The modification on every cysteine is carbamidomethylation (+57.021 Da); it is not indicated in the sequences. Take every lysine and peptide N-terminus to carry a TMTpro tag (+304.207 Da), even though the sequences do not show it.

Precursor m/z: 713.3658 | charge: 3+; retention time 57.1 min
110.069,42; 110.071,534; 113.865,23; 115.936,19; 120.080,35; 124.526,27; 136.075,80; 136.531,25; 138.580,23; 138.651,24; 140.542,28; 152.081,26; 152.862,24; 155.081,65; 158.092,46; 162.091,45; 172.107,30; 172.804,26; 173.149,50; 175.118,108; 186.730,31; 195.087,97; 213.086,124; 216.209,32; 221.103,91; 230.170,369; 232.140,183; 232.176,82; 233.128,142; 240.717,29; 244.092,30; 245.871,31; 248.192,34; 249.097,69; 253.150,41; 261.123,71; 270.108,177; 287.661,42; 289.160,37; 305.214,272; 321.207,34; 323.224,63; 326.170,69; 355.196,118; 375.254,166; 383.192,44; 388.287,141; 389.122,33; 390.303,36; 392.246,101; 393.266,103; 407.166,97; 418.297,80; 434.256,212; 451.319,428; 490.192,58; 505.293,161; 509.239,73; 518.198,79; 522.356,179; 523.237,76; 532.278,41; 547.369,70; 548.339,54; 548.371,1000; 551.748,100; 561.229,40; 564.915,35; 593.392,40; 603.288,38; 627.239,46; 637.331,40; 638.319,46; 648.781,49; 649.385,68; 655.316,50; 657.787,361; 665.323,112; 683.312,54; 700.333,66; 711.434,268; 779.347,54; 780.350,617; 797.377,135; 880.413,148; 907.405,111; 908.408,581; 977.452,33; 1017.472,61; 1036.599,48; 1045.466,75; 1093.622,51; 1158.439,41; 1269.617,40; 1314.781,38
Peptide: EACDQHGPDIYPK
Chance of being right: 99%
Close rivals: none close
Modifications: only the fixed ones
Matched intensity: 61%
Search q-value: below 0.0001
From protein: Oxygen-dependent coproporphyrinogen-III oxidase, mitochondrial (Cpox, P36552)
Location: 291-303
Protein's organism: Mus musculus
Observed mass: 2137.076 Da
Order not fixed by the main ion series: P8-D9
Ion assignments:
110.071 imm. H
136.075 imm. Y
155.081 int(GP)
195.087 int(HG)
213.086 int(PD)
233.128 int(YP-CO)
244.092 int(DQ)
261.123 int(YP)
270.108 int(GPD)
305.214 tag ion
326.170 int(PDI)
383.192 int(GPDI)
407.166 int(HGPD)
434.256 b1
451.319 y1
505.293 b2
523.237 b6 2+
548.371 y2
551.748 b7 2+
637.331 a3
648.781 b9-H2O 2+
657.787 b9 2+
665.323 b3
711.434 y3
780.350 b4
880.413 a5
908.408 b5
1017.472 a6
1036.599 y6
1045.466 b6
1093.622 y7

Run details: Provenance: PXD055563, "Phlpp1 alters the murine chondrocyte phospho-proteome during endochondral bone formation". Organism(s): Mus musculus. Protein cleavage by trypsin. The instrument in this experiment was Orbitrap Fusion Lumos.